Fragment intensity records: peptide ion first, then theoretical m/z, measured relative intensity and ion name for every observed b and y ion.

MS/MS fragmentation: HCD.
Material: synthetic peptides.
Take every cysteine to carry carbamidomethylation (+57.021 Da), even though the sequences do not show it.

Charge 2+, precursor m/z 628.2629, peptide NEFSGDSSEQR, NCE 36
175.119  13% <y1>
244.093  48% <b2>
303.178  25% <y2>
391.161  22% <b3>
432.220  4% <y3>
519.252  10% <y4>
606.284  65% <y5>
721.311  14% <y6>
778.333  50% <y7>
865.365  100% <y8>
1012.433  81% <y9>

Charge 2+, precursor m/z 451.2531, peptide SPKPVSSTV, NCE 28
118.086  65% <y1>
185.092  15% <b2>
219.134  96% <y2>
255.158  2% <b5++>
298.674  6% <b6++>
306.166  4% <y3>
313.187  23% <b3>
342.190  4% <b7++>
393.198  3% <y4>
407.737  9% <y8++>
410.240  11% <b4>
509.308  37% <b5>
589.319  8% <y6>
596.340  60% <b6>
683.372  100% <b7>
717.414  11% <y7>
784.420  72% <b8>

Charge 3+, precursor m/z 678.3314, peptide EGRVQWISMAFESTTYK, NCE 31
147.113  37% <y1>
310.176  13% <y2>
343.172  5% <b3>
378.693  8% <b6++>
411.224  16% <y3>
438.211  8% <y7++>
478.751  24% <b8++>
512.271  13% <y4>
570.299  42% <b5>
599.304  55% <y5>
728.346  63% <y6>
756.379  100% <b6>
869.463  42% <b7>
875.415  87% <y7>
946.452  74% <y8>
956.495  37% <b8>
1077.492  21% <y9>
1087.535  8% <b9>
1158.572  5% <b10>
1164.524  66% <y10>

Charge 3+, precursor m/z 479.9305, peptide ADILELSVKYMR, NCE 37
175.119  31% <y1>
187.071  23% <b2>
299.163  6% <y4++>
300.155  5% <b3>
306.159  11% <y2>
348.697  5% <y5++>
392.213  20% <y6++>
448.755  29% <y7++>
469.223  39% <y3>
513.276  17% <y8++>
569.818  21% <y9++>
597.318  56% <y4>
626.360  2% <y10++>
696.386  34% <y5>
783.418  100% <y6>
896.502  63% <y7>
1025.545  48% <y8>
1138.629  13% <y9>

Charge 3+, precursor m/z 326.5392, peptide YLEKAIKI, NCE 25
132.102  33% <y1>
187.144  1% <y3++>
222.663  2% <y4++>
260.197  59% <y2>
277.155  12% <b2>
286.710  17% <y5++>
351.231  35% <y6++>
373.281  18% <y3>
406.197  3% <b3>
407.773  100% <y7++>
444.318  36% <y4>
572.413  58% <y5>
605.329  3% <b5>
701.456  61% <y6>
718.413  2% <b6>

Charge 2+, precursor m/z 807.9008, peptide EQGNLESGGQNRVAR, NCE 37
175.119  100% <y1>
246.156  29% <y2>
258.108  24% <b2>
315.130  9% <b3>
345.224  27% <y3>
400.728  4% <y7++>
429.173  13% <b4>
429.239  9% <y8++>
472.755  87% <y9++>
501.326  2% <y4>
537.276  11% <y10++>
542.257  10% <b5>
593.818  22% <y11++>
650.839  10% <y12++>
679.350  37% <y13++>
743.379  79% <y14++>
857.470  12% <y8>
944.502  33% <y9>
1073.545  15% <y10>
1186.629  4% <y11>
1270.577  12% <b12>
1357.693  5% <y13>
1440.683  21% <b14>

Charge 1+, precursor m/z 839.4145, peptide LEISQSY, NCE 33
182.081  18% <y1>
243.134  100% <b2>
269.113  15% <y2>
356.218  17% <b3>
397.172  6% <y3>
443.250  9% <b4>
484.204  5% <y4>
597.288  2% <y5>
658.341  3% <b6>

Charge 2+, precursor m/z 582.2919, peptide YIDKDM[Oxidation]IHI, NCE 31
132.102  4% <y1>
269.161  64% <y2>
277.155  24% <b2>
382.245  5% <y3>
392.182  10% <b3>
444.218  25% <y7++>
500.760  26% <y8++>
516.745  25% <b8++>
529.280  11% <y4>
635.304  7% <b5>
644.307  20% <y5>
772.402  18% <y6>
782.339  12% <b6>
887.429  100% <y7>
895.423  21% <b7>
1000.513  10% <y8>

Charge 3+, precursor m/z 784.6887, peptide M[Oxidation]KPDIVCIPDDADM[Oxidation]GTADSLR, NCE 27
175.119  4% <y1>
276.138  6% <b2>
350.689  3% <b6++>
373.190  2% <b3>
375.235  10% <y3>
430.704  13% <b7++>
433.705  2% <y8++>
487.246  3% <b8++>
490.262  6% <y4>
491.219  3% <y9++>
561.299  11% <y5>
601.301  10% <b5>
662.347  7% <y6>
690.291  100% <y13++>
700.370  26% <b6>
719.368  25% <y7>
743.831  2% <b13++>
746.833  8% <y14++>
860.400  29% <b7>
866.404  11% <y8>
973.485  35% <b8>
981.431  14% <y9>
1052.468  8% <y10>
1167.495  7% <y11>
1185.564  1% <b10>
1282.522  7% <y12>
1371.628  1% <b12>
1379.574  49% <y13>

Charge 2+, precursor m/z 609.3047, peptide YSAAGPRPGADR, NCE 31
175.119  100% <y1>
251.103  10% <b2>
290.146  2% <y2>
322.140  8% <b3>
384.709  4% <y7++>
393.177  5% <b4>
413.220  7% <y8++>
418.204  3% <y4>
448.738  5% <y9++>
450.198  2% <b5>
515.257  23% <y5>
527.773  6% <y11++>
703.352  12% <b7>
928.464  2% <b10>
1043.490  63% <b11>

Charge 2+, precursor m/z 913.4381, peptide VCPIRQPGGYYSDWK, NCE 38
147.113  38% <y1>
260.106  34% <b2>
333.192  83% <y2>
448.219  8% <y3>
535.251  14% <y4>
626.344  25% <b5>
698.314  11% <y5>
754.403  16% <b6>
783.889  8% <y13++>
965.499  6% <b9>
1072.473  14% <y9>
1128.562  15% <b10>
1493.684  100% <b13>
1566.770  23% <y13>

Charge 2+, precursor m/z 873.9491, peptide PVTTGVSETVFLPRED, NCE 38
197.128  100% <b2>
298.176  38% <b3>
516.241  78% <y4>
629.325  25% <y5>
776.394  51% <y6>
872.436  68% <b9>
875.462  27% <y7>
976.510  39% <y8>
1105.552  17% <y9>
1192.584  87% <y10>
1291.653  26% <y11>
1348.674  39% <y12>
1449.722  18% <y13>
1550.770  29% <y14>

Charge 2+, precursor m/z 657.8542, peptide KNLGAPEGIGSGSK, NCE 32
147.113  6% <y1>
234.145  5% <y2>
243.145  12% <b2>
291.166  6% <y3>
356.229  11% <b3>
378.198  8% <y4>
413.251  3% <b4>
416.214  3% <y9++>
435.220  28% <y5>
484.288  22% <b5>
548.304  5% <y6>
605.325  20% <y7>
710.383  3% <b7>
734.368  4% <y8>
767.405  3% <b8>
831.421  100% <y9>
880.489  4% <b9>
902.458  14% <y10>
937.510  2% <b10>
959.479  46% <y11>
1024.542  1% <b11>
1072.563  31% <y12>
1081.564  1% <b12>
1168.596  4% <b13>
1186.606  24% <y13>

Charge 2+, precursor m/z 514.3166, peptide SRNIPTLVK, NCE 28
147.113  64% <y1>
246.181  36% <y2>
335.188  9% <b6++>
391.730  18% <b7++>
471.267  18% <b4>
557.366  18% <y5>
669.368  45% <b6>
782.452  100% <b7>
881.520  64% <b8>